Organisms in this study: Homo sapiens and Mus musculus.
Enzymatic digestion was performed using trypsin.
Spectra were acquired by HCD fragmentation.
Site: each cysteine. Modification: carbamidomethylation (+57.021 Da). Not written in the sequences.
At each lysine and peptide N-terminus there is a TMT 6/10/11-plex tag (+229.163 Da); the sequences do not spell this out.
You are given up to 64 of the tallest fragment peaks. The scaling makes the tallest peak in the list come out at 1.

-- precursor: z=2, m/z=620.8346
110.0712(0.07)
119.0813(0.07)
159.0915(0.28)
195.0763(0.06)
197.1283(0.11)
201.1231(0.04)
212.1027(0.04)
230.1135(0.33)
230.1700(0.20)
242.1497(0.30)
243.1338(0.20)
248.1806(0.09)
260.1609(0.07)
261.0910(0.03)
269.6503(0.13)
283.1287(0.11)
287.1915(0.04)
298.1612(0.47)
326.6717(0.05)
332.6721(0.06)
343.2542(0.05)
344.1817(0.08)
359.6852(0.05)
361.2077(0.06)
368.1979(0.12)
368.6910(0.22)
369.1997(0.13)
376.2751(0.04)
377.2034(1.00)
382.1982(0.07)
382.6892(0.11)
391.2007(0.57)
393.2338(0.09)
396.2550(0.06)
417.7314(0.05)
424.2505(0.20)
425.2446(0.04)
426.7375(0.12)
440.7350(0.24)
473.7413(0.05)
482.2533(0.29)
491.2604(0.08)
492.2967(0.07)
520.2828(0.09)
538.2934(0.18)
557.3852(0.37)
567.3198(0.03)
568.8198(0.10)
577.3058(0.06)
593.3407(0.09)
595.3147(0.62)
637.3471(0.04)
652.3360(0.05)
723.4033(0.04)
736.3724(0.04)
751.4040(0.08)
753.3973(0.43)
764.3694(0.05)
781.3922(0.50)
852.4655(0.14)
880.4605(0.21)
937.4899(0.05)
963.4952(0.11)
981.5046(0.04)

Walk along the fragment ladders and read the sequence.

The 2+ precursor ion, m/z 620.8346, has neutral mass 1239.655 Da.

b ions in order from the N-terminus, measured from a proton (1.007):
b1 287.1915: +286.1842 = G with the terminal +229.16
b2 424.2505: +137.0590 = H
b3 538.2934: +114.0429 = N
b4 595.3147: +57.0213 = G
b5 781.3922: +186.0775 = W
b6 880.4605: +99.0683 = V
b7 981.5046: +101.0441 = T
MH+ - H2O - last b ion: 241.15 = tentatively L/I + Q, order unknown

Sequence with mass gaps: GHNGWVT<gap 241.15>.

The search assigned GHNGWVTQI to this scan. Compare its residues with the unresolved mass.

QI accounts for the 241.15 gap (calc. 241.143).
Total: 1239.656 Da calculated, 1239.655 Da from the precursor.

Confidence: 99%
Fragment assignments: 110.0712 -> immonium H, 159.0915 -> immonium W, 201.1231 -> int. VT, 212.1027 -> int. TQ-H2O, 230.1135 -> int. TQ, 230.1700 -> intact tag, 242.1497 -> y2-H2O, 243.1338 -> y2-NH3, 260.1609 -> y2, 287.1915 -> b1, 298.1612 -> b4 2+, 344.1817 -> y3-NH3, 361.2077 -> y3, 382.1982 -> b5-H2O 2+, 382.6892 -> b5-NH3 2+, 391.2007 -> b5 2+, 396.2550 -> a2, 424.2505 -> b2, 440.7350 -> b6 2+, 482.2533 -> b7-H2O 2+, 491.2604 -> b7 2+, 520.2828 -> b3-H2O, 538.2934 -> b3, 567.3198 -> a4, 577.3058 -> b4-H2O, 595.3147 -> b4, 753.3973 -> a5, 764.3694 -> b5-NH3, 781.3922 -> b5, 852.4655 -> a6, 880.4605 -> b6, 963.4952 -> b7-H2O, 981.5046 -> b7